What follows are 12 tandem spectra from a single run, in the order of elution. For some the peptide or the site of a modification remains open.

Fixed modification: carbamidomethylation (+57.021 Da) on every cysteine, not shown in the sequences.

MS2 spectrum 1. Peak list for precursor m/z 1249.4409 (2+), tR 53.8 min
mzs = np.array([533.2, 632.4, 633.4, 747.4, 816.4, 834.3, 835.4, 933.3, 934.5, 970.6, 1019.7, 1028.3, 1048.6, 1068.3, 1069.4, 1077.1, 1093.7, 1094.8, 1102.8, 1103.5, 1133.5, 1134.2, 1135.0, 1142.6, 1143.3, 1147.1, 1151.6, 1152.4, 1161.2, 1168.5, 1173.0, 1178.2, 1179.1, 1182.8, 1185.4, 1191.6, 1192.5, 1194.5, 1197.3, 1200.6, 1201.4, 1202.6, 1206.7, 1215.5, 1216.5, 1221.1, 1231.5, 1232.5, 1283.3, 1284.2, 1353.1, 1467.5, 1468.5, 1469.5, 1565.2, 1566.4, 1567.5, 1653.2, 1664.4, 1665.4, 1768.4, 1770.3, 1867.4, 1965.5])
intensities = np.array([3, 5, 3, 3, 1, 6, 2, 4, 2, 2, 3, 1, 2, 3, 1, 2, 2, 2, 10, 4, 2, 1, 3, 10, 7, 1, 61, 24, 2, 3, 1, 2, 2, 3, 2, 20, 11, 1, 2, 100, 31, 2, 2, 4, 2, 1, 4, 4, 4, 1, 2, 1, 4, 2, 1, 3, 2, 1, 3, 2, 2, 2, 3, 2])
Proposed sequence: SCDNAS[Phospho]AKS[Phospho]SDS[Phospho]DVSDVSAISR (prob. 40%); else SCDNAS[Phospho]AKSS[Phospho]DS[Phospho]DVSDVSAISR (prob. 30%); else S[Phospho]CDNASAKS[Phospho]SDS[Phospho]DVSDVSAISR (prob. 10%); else S[Phospho]CDNASAKSS[Phospho]DS[Phospho]DVSDVSAISR (prob. 10%)
Peaks accounted for, taking the likeliest candidate: y5 (533.2) | y6 (632.4) | y7 (747.4) | y8 (834.3) | y9 (933.3) | y10 (1048.6) | y11 (1215.5) | y19++ (1068.3) | b10 (1168.5) | b11 (1283.3) | b14 (1664.4) | b17 (1965.5) | y12-H3PO4 (1232.5) | b8-H3PO4 (816.4) | b11-H3PO4 (1185.4) | b13-H3PO4 (1467.5) | b14-H3PO4 (1566.4) | b16-H3PO4 (1768.4) | b17-H3PO4 (1867.4) | prec-H3PO4++ (1200.6) | y8 isotope (835.4) | y11 isotope (1216.5) | b11 isotope (1284.2) | b14 isotope (1665.4)

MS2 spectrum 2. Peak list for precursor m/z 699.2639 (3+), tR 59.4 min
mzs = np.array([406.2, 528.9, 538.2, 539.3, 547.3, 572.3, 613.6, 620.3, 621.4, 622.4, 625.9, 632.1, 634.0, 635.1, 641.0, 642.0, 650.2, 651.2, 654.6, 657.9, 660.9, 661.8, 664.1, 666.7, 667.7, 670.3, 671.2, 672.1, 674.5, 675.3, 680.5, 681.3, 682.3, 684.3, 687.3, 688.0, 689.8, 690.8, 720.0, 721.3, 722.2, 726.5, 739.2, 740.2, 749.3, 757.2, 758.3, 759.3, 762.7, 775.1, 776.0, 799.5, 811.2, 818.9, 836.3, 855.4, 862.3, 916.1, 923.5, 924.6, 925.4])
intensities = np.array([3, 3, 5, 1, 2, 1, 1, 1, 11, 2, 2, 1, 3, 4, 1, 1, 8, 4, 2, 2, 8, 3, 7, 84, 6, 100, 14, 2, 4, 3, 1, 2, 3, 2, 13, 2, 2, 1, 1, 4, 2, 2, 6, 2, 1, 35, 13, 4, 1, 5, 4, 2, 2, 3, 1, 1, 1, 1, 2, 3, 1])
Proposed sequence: MGPSSSPIPS[Phospho]PS[Phospho]PS[Phospho]PTDSK (prob. 55%); else MGPSSSPIPS[Phospho]PS[Phospho]PSPTDS[Phospho]K (prob. 20%); else MGPSSSPIPS[Phospho]PS[Phospho]PSPT[Phospho]DSK (prob. 5%)
Peaks accounted for, taking the likeliest candidate: y7 (811.2) | y9++ (538.2) | y11++ (670.3) | y14++ (818.9) | b8 (757.2) | y11-H3PO4++ (621.4) | prec-H3PO4+++ (666.7) | b8 isotope (758.3)

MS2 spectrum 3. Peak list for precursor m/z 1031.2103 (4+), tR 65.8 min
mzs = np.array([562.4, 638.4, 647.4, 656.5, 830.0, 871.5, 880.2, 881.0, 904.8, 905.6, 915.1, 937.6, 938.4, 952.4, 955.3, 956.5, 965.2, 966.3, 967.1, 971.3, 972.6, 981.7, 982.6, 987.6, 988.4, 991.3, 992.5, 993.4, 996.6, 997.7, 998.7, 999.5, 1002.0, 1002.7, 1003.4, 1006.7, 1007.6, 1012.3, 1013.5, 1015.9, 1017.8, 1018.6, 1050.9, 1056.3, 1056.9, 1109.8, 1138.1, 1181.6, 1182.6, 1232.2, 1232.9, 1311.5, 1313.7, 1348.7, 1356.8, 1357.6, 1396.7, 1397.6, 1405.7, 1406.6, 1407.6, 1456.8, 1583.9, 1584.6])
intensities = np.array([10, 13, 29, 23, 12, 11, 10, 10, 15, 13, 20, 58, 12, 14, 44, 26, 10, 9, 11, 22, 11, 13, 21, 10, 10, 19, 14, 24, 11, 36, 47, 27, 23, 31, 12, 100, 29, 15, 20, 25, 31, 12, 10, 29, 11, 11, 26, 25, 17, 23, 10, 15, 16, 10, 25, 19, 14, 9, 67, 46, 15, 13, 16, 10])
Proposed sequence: SRGEHSSTLPASTPSYTSGTSPTSLSSLEEDSDSS[Phospho]PSRR via the M+1 peak (prob. 30%); else SRGEHSSTLPASTPSYTSGTSPTS[Phospho]LSSLEEDSDSSPSRR via the M+1 peak (prob. 10%); else SRGEHSSTLPASTPSYTSGTSPTSLS[Phospho]SLEEDSDSSPSRR via the M+1 peak (prob. 10%); else SRGEHSSTLPASTPSYTSGTSPTSLSS[Phospho]LEEDSDSSPSRR via the M+1 peak (prob. 10%)
Peaks accounted for, taking the likeliest candidate: y8 (971.3) | y20++ (1109.8) | y21++ (1138.1) | y22++ (1181.6) | y23++ (1232.2) | y24++ (1313.7) | y26++ (1405.7) | y26+++ (937.6) | y30++ (1583.9) | b9 (955.3) | b11++ (562.4) | b13 (1311.5) | b13++ (656.5) | b16++ (830.0) | b19++ (952.4) | b20++ (1002.7) | y26-H3PO4++ or y25++ (1356.8) | prec-H3PO4++++ (1006.7) | b9 isotope (956.5)

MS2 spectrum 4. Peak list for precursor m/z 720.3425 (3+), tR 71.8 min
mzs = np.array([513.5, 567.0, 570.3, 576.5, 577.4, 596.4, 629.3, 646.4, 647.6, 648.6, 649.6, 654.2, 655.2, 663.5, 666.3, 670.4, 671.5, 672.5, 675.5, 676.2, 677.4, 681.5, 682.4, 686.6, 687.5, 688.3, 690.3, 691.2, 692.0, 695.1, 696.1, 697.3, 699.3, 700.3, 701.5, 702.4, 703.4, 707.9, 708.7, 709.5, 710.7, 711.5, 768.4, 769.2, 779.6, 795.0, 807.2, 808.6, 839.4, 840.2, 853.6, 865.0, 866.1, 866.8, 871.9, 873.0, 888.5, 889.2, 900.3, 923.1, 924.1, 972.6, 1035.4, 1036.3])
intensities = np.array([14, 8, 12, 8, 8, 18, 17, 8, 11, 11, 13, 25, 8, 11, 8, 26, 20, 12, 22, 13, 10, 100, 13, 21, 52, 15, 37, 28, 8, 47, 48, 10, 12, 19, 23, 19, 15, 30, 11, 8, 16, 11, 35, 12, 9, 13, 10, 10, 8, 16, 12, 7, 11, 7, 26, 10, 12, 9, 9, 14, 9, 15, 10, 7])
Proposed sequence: TLVLS[Phospho]SSPTS[Phospho]PTQEPLAAAK via the M+1 peak (prob. 30%); else TLVLSSS[Phospho]PTS[Phospho]PTQEPLAAAK via the M+1 peak (prob. 15%); else T[Phospho]LVLSSSPTS[Phospho]PTQEPLAAAK via the M+1 peak (prob. 5%); else TLVLSS[Phospho]SPTS[Phospho]PTQEPLAAAK via the M+1 peak (prob. 5%)
Peaks accounted for, taking the likeliest candidate: y6 (570.3) | y7 (699.3) | y10++ (513.5) | y12++ (647.6) | y13++ (696.1) | y16++ (866.8) | y17++ (923.1) | y18++ (972.6) | b7 (768.4) | b12++ (666.3) | y14-H3PO4++ (690.3) | b7-H3PO4 (670.4) | b13-H3PO4++ or b6 (681.5) | prec-H3PO4+++ (687.5) | b7 isotope (769.2)

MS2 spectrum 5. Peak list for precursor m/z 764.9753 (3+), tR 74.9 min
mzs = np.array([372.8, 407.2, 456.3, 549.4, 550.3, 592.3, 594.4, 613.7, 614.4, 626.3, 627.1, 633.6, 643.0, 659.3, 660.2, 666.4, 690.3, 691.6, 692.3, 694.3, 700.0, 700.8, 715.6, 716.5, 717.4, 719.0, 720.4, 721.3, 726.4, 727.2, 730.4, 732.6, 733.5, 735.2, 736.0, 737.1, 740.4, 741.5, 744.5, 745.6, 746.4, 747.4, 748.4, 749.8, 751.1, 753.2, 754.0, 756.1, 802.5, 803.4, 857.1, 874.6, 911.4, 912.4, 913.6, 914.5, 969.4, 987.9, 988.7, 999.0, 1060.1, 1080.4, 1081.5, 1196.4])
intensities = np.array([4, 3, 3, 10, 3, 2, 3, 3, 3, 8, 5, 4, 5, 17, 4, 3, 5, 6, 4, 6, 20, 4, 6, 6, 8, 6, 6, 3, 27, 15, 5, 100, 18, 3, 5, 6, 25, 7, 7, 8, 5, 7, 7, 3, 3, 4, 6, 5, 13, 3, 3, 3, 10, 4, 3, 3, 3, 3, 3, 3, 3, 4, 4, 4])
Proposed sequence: T[Phospho]PPSNLS[Phospho]PIEDAS[Phospho]PTEELR (prob. 55%); else TPPS[Phospho]NLS[Phospho]PIEDAS[Phospho]PTEELR (prob. 25%)
Peaks accounted for, taking the likeliest candidate: y6 (744.5) | y7 (911.4) | y9++ (549.4) | y13++ (802.5) | b6 (690.3) | b7 (857.1) | b10 (1196.4) | b6-H3PO4 (592.3) | b9-H3PO4 (969.4) | b13-H3PO4++ or y6-H2O (726.4) | prec-H3PO4+++ (732.6) | y7 isotope (912.4)

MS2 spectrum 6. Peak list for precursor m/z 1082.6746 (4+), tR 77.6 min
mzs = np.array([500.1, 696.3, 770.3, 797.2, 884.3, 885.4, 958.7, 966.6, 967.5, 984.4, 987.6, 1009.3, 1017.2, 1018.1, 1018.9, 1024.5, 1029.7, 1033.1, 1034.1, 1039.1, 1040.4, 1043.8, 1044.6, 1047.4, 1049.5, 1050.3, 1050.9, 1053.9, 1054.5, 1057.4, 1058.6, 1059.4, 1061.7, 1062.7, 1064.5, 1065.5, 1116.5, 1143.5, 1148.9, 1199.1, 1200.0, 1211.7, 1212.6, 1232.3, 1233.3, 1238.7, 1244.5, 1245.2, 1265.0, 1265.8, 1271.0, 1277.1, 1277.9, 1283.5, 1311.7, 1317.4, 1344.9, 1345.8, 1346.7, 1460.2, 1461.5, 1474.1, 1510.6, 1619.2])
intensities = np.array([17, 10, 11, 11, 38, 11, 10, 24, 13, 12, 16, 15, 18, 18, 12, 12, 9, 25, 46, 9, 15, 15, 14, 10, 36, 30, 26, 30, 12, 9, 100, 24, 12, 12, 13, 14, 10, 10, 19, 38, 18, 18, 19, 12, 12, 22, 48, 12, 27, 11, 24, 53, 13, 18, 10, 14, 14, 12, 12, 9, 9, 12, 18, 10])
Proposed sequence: EADALPASTQEQDQAHGS[Phospho]SS[Phospho]PEPAGS[Phospho]PSEGEGVSTWESFK (prob. 20%); else EADALPASTQEQDQAHGSS[Phospho]S[Phospho]PEPAGS[Phospho]PSEGEGVSTWESFK (prob. 15%); else EADALPAS[Phospho]TQEQDQAHGSSS[Phospho]PEPAGS[Phospho]PSEGEGVSTWESFK (prob. 15%)
Peaks accounted for, taking the likeliest candidate: y5 (696.3) | y6 (797.2) | y7 (884.3) | y9 (1040.4) | y14++ (770.3) | y35+++ (1277.1) | b5 (500.1) | b10 (984.4) | b22++ (1199.1) | b25++ (1311.7) | y34+++ or y35-H3PO4+++ (1244.5) | prec-H3PO4++++ (1058.6) | y7 isotope (885.4)

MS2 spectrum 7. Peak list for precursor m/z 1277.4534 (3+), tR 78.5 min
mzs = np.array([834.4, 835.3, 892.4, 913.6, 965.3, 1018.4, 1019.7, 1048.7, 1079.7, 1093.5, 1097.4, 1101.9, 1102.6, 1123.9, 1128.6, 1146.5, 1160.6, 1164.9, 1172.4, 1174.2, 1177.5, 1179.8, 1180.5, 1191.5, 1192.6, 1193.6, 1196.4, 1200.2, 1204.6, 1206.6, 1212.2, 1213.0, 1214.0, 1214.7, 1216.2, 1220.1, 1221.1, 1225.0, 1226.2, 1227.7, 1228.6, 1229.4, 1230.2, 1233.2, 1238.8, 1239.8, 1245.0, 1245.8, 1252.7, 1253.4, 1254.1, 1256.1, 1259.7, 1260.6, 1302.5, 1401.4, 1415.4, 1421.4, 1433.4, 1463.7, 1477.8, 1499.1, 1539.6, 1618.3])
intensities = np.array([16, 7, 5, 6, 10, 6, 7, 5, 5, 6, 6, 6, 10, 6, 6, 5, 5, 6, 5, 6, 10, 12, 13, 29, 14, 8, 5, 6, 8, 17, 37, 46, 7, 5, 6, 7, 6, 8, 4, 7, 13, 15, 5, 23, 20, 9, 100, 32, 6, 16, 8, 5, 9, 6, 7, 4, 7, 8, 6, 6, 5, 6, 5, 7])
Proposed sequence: GPS[Phospho]S[Phospho]QEDES[Phospho]GGLEDS[Phospho]PDRGACSTPEMPQFESVK (prob. 60%)
Peaks accounted for: y7 (834.4) | y8 (965.3) | y10 (1191.5) | y13 (1539.6) | y18++ (1018.4) | b20++ (1146.5) | b25++ (1433.4) | b13-H3PO4 (1415.4) | b20-H3PO4++ (1097.4) | b21-H3PO4++ (1177.5) | prec-H3PO4+++ (1245.0) | y7 isotope (835.3) | y10 isotope (1192.6)

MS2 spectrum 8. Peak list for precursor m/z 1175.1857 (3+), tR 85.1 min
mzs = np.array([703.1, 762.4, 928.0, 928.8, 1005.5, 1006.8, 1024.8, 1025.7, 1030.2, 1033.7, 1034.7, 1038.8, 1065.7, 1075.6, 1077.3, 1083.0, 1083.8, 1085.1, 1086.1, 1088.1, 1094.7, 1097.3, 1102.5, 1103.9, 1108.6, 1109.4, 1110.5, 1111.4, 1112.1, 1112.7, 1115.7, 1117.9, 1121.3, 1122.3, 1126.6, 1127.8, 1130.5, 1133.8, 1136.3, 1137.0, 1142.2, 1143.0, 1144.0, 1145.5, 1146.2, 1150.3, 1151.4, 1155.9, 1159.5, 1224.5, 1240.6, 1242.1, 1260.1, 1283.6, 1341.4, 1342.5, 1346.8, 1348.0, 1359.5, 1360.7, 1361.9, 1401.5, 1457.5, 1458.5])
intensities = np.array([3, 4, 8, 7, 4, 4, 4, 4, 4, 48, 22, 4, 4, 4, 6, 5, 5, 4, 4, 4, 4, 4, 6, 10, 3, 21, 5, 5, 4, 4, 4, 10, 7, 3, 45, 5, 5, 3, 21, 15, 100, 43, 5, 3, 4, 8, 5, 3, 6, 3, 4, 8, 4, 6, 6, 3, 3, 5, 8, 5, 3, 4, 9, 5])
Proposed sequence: GDADTKDES[Phospho]EETVPNPFSQLTDQELEEYKK via the M+1 peak (prob. 70%); else GDADT[Phospho]KDESEETVPNPFSQLTDQELEEYKK via the M+1 peak (prob. 10%); else GDADTKDESEET[Phospho]VPNPFSQLTDQELEEYKK via the M+1 peak (prob. 5%)
Peaks accounted for, taking the likeliest candidate: y15++ (928.0) | y17++ (1033.7) | y28+++ (1117.9) | b13 (1457.5) | b29+++ (1126.6) | b11-H3PO4 (1159.5) | b12-NH3 (1341.4) | b13-H3PO4 (1359.5) | prec-H3PO4+++ (1142.2) | b12-NH3 isotope (1342.5) | b13-H3PO4 isotope (1360.7) | b13 isotope (1458.5)

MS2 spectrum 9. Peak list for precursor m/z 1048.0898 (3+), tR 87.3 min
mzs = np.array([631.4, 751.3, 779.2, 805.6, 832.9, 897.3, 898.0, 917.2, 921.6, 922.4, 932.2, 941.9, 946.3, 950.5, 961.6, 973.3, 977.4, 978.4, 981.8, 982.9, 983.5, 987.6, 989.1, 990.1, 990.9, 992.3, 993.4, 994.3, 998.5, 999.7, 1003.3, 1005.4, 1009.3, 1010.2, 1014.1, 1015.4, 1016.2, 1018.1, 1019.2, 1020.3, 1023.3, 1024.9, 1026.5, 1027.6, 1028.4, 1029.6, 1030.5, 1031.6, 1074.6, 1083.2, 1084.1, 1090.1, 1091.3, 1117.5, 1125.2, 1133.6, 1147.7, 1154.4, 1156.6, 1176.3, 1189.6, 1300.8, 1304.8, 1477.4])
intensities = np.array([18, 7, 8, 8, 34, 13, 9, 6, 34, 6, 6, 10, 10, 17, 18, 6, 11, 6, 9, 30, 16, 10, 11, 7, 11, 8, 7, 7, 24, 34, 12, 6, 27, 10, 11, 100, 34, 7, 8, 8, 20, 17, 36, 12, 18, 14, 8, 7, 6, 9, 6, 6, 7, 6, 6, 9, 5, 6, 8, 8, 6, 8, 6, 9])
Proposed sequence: TSES[Phospho]SEEFLEEEPEQGVIDFEDESGDK via the M+1 peak (prob. 25%); else TS[Phospho]ESSEEFLEEEPEQGVIDFEDESGDK via the M+1 peak (prob. 25%); else TSESS[Phospho]EEFLEEEPEQGVIDFEDESGDK via the M+1 peak (prob. 25%); else T[Phospho]SESSEEFLEEEPEQGVIDFEDESGDK via the M+1 peak (prob. 15%)
Peaks accounted for, taking the likeliest candidate: y7 (779.2) | y10 (1154.4) | y15++ (832.9) | y16++ (897.3) | y18++ (1026.5) | y19++ (1083.2) | y20++ (1156.6) | b8 (977.4) | y9-H2O (1023.3) | b12 or y25++ (1477.4) | prec-H3PO4+++ (1015.4) | b8 isotope (978.4)

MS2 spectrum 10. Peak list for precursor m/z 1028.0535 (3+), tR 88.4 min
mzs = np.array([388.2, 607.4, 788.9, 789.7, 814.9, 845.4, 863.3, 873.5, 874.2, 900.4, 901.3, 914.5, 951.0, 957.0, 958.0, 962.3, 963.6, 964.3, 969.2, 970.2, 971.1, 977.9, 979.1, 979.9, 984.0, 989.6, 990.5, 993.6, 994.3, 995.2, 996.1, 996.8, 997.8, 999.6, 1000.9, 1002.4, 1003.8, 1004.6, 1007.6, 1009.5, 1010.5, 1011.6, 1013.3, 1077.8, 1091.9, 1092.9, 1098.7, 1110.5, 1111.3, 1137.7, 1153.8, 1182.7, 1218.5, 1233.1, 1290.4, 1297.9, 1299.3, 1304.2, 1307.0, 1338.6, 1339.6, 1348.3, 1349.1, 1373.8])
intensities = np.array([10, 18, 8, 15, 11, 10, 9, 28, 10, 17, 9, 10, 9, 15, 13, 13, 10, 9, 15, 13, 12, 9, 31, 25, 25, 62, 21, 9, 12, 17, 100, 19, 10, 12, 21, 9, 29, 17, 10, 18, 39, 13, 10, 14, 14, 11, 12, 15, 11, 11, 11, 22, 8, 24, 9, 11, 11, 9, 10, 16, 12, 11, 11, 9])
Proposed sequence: GYSYFTGSS[Phospho]PPLS[Phospho]PST[Phospho]PSES[Phospho]PTFSPGK (prob. 50%); else GYSYFTGSS[Phospho]PPLS[Phospho]PS[Phospho]TPSES[Phospho]PTFSPGK (prob. 35%)
Peaks accounted for, taking the likeliest candidate: y4 (388.2) | y8 (900.4) | y11++ (607.4) | y14++ (789.7) | y15++ (873.5) | y19++ (1110.5) | y20++ (1153.8) | y21++ (1182.7) | y22++ (1233.1) | b8 (863.3) | b17++ (984.0) | b19++ (1091.9) | b23++ (1348.3) | b23-H3PO4++ (1299.3) | y8 isotope (901.3)

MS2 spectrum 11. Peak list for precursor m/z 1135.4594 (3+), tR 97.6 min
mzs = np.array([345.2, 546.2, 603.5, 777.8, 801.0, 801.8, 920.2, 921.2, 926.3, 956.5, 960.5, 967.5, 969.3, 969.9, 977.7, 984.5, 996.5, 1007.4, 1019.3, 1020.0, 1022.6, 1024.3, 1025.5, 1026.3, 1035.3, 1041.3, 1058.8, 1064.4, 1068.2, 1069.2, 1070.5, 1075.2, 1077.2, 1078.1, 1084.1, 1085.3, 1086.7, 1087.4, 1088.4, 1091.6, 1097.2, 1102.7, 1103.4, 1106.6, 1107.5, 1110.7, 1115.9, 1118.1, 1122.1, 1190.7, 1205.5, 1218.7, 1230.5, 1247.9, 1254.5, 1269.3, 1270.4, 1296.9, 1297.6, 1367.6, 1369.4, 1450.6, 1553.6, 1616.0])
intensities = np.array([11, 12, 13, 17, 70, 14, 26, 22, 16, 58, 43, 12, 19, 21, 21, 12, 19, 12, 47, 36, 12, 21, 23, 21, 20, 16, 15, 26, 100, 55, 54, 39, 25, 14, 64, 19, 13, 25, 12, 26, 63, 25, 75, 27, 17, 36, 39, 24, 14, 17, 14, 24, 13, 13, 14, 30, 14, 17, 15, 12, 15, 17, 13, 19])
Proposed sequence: not identified

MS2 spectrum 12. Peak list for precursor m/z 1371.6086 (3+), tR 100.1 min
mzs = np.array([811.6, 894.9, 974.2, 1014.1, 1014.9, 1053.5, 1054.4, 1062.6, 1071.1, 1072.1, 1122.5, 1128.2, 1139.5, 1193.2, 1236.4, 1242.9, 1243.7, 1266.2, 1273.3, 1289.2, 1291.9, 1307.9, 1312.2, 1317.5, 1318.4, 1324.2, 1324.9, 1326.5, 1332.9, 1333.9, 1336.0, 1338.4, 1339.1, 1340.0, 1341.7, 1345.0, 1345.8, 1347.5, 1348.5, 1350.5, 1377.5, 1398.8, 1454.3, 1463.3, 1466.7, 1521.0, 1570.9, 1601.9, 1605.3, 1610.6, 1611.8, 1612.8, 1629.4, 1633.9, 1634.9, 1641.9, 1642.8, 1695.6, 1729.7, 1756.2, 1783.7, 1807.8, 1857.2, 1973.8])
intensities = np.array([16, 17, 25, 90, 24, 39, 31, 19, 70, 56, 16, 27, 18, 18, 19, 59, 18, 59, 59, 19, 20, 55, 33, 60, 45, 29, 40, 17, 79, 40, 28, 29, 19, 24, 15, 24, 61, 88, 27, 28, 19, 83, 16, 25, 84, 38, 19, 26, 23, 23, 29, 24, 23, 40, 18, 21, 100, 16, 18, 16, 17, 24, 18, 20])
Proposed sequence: DLATVNTNPFDEPDVTELNPFGDPDSEEPITETTS[Phospho]PK via the M+1 peak (prob. 50%); else DLATVNTNPFDEPDVTELN[Deamidated]PFGDPDSEEPITET[Phospho]TSPK (prob. 10%); else DLATVNTNPFDEPDVTELNPFGDPDSEEPIT[Phospho]ETTSPK via the M+1 peak (prob. 10%); else DLATVNTNPFDEPDVTELNPFGDPDSEEPITET[Phospho]TSPK via the M+1 peak (prob. 5%)
Peaks accounted for, taking the likeliest candidate: y9 (1053.5) | y14 (1610.6) | y18++ (1014.1) | y19++ (1071.1) | b12 (1317.5) | b16 (1729.7) | y22++ or b23-H2O++ (1242.9) | y9 isotope (1054.4) | b12 isotope (1318.4)

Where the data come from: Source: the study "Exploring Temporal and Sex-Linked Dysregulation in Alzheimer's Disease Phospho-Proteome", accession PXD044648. In terms of species, the sample is from Mus musculus. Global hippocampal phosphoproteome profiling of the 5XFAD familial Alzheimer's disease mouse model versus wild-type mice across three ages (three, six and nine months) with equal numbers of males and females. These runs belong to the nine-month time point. Conditions of this sample: material: hippocampus; time: 9 months of age; extract: TiO2-enriched phosphopeptides. Proteins were digested with trypsin. The fragmentation method was CID, and the measurements were made on LTQ Orbitrap Elite. MS2 resolution: low (0.5 m/z tolerance).